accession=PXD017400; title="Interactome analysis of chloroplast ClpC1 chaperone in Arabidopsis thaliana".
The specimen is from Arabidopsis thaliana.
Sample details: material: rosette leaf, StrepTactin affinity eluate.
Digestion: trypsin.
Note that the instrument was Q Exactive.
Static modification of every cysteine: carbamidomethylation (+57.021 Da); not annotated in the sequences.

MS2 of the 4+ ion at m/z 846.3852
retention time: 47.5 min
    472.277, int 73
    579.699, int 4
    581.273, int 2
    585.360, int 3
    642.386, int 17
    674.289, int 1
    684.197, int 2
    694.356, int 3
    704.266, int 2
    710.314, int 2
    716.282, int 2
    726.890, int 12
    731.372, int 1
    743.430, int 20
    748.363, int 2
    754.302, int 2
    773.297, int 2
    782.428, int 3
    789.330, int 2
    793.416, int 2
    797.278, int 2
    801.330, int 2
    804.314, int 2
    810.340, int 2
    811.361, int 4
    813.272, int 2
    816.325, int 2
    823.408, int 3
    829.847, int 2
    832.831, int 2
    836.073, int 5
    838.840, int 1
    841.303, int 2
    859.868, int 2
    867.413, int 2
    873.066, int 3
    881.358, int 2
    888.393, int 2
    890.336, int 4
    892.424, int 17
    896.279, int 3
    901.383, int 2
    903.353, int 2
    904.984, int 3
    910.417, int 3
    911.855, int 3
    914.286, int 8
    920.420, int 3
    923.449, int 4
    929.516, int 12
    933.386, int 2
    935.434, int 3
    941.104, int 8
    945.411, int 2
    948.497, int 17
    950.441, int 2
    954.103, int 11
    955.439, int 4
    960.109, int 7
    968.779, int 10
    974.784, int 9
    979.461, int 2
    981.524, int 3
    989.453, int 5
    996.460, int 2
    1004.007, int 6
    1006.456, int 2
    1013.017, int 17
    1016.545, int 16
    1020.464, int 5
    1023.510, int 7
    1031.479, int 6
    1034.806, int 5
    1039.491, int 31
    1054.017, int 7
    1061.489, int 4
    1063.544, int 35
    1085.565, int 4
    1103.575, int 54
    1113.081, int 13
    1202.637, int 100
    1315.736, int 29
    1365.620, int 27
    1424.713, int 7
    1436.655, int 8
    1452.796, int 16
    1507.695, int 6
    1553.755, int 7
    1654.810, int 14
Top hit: AESETGEEGPM[Oxidation]VTESDIQHIVSSWTGIPVEK with an aluminium ion in place of three protons (+23.958 Da); the site is not settled - good
Assigned peaks:
| m/z | ion |
|---|---|
| 472.277 | y4 |
| 585.360 | y5 |
| 642.386 | y6 |
| 743.430 | y7 |
| 929.516 | y8 |
| 1016.545 | y9 |
| 1103.575 | y10 |
| 1202.637 | y11 |
| 1315.736 | y12 |
| 1452.796 | y13 |
| 726.890 | y13^2 |
| 904.984 | y16^2 |
| 948.497 | y17^2 |
| 1013.017 | y18^2 |
| 1063.544 | y19^2 |
| 1113.081 | y20^2 |
| 989.453 | y27^3 |
| 1061.489 | y29^3 |
| 704.266 | b7 |
| 914.286 | b9 |
| 1085.565 | y10-18 |
| 782.428 | y14-17^2 |
| 1004.007 | y18-18^2 |
| 896.279 | b9-18 |